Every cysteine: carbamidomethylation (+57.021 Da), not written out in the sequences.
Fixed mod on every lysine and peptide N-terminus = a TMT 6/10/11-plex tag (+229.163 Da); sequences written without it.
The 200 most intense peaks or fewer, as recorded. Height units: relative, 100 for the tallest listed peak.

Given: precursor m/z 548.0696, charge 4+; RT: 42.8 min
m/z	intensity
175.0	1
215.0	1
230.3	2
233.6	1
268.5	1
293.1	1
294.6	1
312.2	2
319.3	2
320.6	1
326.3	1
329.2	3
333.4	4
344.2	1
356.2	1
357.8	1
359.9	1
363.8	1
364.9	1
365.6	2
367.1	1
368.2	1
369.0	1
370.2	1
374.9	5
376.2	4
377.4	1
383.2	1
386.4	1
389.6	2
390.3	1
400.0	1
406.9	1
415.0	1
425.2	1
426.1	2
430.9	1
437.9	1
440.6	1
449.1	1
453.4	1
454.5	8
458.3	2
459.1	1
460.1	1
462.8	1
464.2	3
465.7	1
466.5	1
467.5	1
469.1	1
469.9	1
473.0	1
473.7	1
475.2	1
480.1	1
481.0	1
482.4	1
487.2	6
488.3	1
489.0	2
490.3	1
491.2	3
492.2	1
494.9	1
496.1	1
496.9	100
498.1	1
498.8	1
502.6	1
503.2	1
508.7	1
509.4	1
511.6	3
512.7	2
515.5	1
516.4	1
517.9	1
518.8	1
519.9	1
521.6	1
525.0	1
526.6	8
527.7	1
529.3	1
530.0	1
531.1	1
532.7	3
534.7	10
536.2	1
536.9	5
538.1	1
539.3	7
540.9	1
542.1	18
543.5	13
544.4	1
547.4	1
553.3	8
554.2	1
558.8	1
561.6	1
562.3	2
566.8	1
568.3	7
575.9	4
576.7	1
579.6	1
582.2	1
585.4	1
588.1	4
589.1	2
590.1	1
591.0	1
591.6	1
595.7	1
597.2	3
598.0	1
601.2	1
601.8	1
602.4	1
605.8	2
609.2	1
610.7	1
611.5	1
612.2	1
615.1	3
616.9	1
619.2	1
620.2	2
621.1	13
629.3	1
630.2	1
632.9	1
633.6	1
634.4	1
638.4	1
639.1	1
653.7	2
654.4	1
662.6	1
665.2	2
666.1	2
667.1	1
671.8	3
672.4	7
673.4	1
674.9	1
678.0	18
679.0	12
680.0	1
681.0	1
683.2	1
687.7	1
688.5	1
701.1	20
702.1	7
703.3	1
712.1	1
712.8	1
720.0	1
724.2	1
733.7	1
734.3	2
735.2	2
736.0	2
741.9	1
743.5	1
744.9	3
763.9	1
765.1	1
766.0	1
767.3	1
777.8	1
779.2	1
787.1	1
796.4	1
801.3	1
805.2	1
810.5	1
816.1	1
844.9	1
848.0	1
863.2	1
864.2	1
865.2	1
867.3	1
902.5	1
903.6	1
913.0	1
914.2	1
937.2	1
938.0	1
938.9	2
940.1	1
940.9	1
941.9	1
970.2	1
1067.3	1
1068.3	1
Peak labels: 329.2 is y_3 | 487.2 is y_5 | 488.3 is y_5 isotope | 496.9 is b_10 3+ | 534.7 is b_11 3+ or y_11 2+ | 543.5 is prec-H2O 4+ | 588.1 is y_6 | 589.1 is y_6 isotope | 621.1 is b_14 3+ | 701.1 is y_7 | 702.1 is y_7 isotope | 744.9 is b_10 2+
Peptide call: RPPGQKPGPDLTSAPGR 99%
Elemental formula: C90[13C]8H163N27[15N]2O27; Error: +0.5 ppm; Share of listed intensity explained: 40%; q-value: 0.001; From protein: Rabphilin-3A (Rph3a, P47708); Protein positions: 207-223; Taxon: Mus musculus; Measured neutral mass: 2188.249 Da; Order not fixed by the main ion series: R1-D10, S13-A14, P15-R17

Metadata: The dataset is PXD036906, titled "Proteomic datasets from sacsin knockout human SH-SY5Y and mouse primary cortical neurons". Sampled organism(s): Mus musculus. Protease used: trypsin. Ions fragmented via CID. Fragment tolerance: 0.5 m/z.